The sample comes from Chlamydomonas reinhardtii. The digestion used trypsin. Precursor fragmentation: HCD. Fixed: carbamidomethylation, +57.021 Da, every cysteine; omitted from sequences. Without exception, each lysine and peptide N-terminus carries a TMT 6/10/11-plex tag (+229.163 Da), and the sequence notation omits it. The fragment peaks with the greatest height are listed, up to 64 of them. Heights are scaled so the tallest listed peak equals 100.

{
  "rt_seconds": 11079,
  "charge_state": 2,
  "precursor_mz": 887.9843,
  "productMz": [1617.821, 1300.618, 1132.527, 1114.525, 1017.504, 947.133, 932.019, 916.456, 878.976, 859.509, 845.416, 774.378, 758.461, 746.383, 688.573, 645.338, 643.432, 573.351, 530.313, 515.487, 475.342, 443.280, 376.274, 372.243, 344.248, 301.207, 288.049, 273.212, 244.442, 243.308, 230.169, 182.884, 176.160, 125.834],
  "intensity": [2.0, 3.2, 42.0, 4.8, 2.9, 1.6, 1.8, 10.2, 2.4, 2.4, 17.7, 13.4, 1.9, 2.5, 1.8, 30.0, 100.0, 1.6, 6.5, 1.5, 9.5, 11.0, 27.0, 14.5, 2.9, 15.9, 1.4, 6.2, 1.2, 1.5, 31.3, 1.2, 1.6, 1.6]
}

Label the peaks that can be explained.
- 376.27: y1 +K
- 475.34: y2 +V
- 643.43: y4 +PA
- 758.46: y5 +D
- 859.51: y6 +T
- 301.21: b1 +A
- 372.24: b2 +A
- 443.28: b3 +A
- 530.31: b4 +S
- 645.34: b5 +D
- 774.38: b6 +E
- 845.42: b7 +A
- 916.46: b8 +A
- 1017.50: b9 +T
- 1132.53: b10 +D
- 1300.62: b12 +PA
- 1114.53: b10-H2O
- 273.21: a1
- 344.25: a2
- 746.38: a6
- 878.98: prec-H2O++
- 230.17: cleaved tag

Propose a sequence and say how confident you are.
AAASDEAATDPAVK
P(correct): 99%

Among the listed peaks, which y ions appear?
y1, y2, y4, y5 and y6.

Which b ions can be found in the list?
b1, b2, b3, b4, b5, b6, b7, b8, b9, b10 and b12.